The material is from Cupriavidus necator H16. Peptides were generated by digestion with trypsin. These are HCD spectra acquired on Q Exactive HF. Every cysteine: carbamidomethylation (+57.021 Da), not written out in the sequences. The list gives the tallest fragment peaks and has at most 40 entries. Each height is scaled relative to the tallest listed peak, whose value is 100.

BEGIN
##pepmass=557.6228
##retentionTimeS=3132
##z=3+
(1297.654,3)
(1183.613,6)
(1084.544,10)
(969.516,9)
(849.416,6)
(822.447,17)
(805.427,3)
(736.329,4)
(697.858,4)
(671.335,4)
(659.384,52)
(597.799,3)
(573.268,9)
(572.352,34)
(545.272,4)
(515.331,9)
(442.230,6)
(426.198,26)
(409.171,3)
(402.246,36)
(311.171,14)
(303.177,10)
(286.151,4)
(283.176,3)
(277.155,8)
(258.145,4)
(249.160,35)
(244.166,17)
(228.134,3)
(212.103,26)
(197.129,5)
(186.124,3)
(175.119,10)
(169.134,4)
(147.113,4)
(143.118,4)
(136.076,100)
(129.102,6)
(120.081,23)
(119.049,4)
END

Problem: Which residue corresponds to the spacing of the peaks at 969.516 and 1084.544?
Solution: The separation is 115.028, consistent with aspartate (D) at residue mass 115.027.

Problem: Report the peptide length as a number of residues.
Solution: Length: 14 residues.

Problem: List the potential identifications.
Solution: LYPNVDFYSGIVQR (0.99)

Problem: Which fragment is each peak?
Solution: imm(Y) 136.076, y6 659.384, y3 402.246, a2 249.160, y5 572.352, PNVD internal 426.198, PN internal 212.103, imm(F) 120.081, y7 822.447, PNV internal 311.171, y9 1084.544, y1 175.119, y2 303.177, y8 969.516, PNVDF internal 573.268, y4 515.331, b2 277.155, b7 849.416, y10 1183.613, y2-17 286.151, PNVDFY internal 736.329, SGI internal 258.145, y12^2 697.858, y7-17 805.427, VQ internal 228.134, y11 1297.654

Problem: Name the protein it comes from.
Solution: Citrate synthase (cisY, Q0K8G2), residues 363 to 376.

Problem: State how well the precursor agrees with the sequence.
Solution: The theoretical value, m/z 557.6227, yields a relative error of +0.1 ppm.